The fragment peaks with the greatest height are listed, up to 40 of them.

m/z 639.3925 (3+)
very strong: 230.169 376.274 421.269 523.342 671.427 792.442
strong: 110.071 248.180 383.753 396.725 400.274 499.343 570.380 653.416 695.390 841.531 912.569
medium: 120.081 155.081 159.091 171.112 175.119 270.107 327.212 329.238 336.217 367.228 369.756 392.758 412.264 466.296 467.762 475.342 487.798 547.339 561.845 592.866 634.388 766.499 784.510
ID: [TMT6plex]-VAVATIGAVLPGDFK[TMT6plex]
Posterior probability: 99%
Formula: C84[13C]8H152N18[15N]2O23
Calculated mass: 1915.1548 Da
Mass error: +0.4 ppm
Intensity explained: 70%
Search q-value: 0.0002
Measured neutral mass: 1915.156 Da
Order not fixed by the main ion series: V9-L10, G12-D13
Annotated peaks: y1 +K[TMT6plex] 376.27, y2 +F 523.34, y4 +GD 695.39, y5 +P 792.44, y5²⁺ 396.73, b1 +[TMT6plex]-V 329.24, b2 +A 400.27, b3 +V 499.34, b4 +A 570.38, b5 +T 671.43, b6 +I 784.51, b7 +G 841.53, b8 +A 912.57, b5-H2O 653.42, b6-H2O 766.50, PG internal 155.08, AV internal 171.11, PGD internal 270.11, F immonium 120.08, whole tag 230.17

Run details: Enzyme used for proteolysis: trypsin.